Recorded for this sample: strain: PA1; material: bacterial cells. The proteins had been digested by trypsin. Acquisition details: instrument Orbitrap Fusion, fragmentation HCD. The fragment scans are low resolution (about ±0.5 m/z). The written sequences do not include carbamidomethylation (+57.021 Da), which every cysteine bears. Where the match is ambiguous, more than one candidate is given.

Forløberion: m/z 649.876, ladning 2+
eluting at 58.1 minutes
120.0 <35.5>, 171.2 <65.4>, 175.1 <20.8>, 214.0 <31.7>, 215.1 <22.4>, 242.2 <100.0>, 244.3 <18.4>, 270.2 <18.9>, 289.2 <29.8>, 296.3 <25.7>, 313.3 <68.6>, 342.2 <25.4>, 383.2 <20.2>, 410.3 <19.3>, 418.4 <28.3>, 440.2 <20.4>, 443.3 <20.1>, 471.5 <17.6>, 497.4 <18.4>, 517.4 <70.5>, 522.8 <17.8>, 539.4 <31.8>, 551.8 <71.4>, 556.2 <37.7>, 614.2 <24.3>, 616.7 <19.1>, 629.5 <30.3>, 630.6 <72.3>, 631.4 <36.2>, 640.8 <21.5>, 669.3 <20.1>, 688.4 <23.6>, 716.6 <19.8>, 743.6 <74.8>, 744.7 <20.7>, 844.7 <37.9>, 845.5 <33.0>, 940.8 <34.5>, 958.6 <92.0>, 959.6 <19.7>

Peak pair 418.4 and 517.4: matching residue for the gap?
The gap equals 99.0 and corresponds to valine (V), which has a residue mass of 99.1.

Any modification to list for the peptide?
Negative.

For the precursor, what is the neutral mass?
That works out to 1297.737 Da: (m/z − 1.00728) × 2.

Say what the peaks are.
y(1) at 175.1 | y(3) at 289.2 | y(4) at 418.4 | y(5) at 517.4 | y(6) at 630.6 | y(7) at 743.6 | y(8) at 844.7 | y(9) at 958.6 | b(2) at 171.2 | b(3) at 242.2 | b(6) at 556.2 | b(7) at 669.3 | a(4) at 313.3 | a(3) or y(2)-H2O at 214.0 | prec-H2O 2+ at 640.8 | y(6) isotope at 631.4 | y(7) isotope at 744.7 | y(9) isotope at 959.6

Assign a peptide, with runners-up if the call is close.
{"IGAVNTLIVEGGR": "very strong, 99%"}

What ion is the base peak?
m/z 242.2 = b(3); the first 3 residues (IGA), charge 1+.

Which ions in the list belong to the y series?
y1, y3, y4, y5, y6, y7, y8 and y9.

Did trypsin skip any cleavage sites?
There are none.